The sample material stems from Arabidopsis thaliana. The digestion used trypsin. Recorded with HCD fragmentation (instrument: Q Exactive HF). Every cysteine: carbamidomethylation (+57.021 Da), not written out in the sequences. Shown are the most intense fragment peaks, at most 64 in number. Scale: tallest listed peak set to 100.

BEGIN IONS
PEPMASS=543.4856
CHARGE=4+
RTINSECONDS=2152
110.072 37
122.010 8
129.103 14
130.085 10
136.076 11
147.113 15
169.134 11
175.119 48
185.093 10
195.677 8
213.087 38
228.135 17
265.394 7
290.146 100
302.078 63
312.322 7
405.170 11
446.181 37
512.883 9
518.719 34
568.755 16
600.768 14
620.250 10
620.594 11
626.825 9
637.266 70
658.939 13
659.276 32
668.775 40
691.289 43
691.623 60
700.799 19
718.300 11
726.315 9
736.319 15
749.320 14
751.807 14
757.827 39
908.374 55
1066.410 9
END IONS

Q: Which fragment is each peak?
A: 175.12 y1 +R, 290.15 y2 +D, 405.17 y3 +D, 637.27 y5 +TM, 736.32 y6 +V, 908.37 y8 +GD, 751.81 y14²⁺, 620.59 y17³⁺ +YGH, 658.94 y18³⁺ +D, 691.29 y19³⁺ +P, 518.72 y19⁴⁺, 718.30 b14²⁺, 446.18 y8-NH3²⁺, 169.13 a2, 185.09 int. PD-CO, 213.09 int. PD, 110.07 immonium H, 136.08 immonium Y, 691.62 y19³⁺ 13C

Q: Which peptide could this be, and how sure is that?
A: {"VPDYGHSQGQGHGDVTMDDR": "confident"}